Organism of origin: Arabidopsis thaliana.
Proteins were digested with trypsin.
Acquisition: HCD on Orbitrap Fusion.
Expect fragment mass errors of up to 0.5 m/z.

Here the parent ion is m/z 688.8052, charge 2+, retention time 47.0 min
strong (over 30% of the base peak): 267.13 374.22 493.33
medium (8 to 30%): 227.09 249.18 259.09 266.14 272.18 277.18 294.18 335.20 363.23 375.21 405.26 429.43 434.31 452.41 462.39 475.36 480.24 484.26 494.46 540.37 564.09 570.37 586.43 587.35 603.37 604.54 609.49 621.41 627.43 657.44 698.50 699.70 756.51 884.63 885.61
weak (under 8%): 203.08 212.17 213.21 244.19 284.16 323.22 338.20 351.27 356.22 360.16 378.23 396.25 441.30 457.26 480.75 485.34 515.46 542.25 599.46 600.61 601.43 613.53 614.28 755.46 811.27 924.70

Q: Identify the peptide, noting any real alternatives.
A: EGPPVFEQPEM(ox)T - high

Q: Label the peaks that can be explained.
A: 267.13 y2, 396.25 y3, 493.33 y4, 621.41 y5, 284.16 b3, 480.24 b5, 627.43 b6, 756.51 b7, 884.63 b8, 249.18 y2-H2O, 378.23 y3-H2O, 475.36 y4-H2O, 603.37 y5-H2O, 266.14 b3-H2O, 363.23 b4-H2O, 462.39 b5-H2O, 609.49 b6-H2O, 452.41 a5, 599.46 a6, 494.46 y4 M+1, 885.61 b8 M+1

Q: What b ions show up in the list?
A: b3, b5, b6, b7 and b8.

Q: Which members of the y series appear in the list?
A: y2, y3, y4 and y5.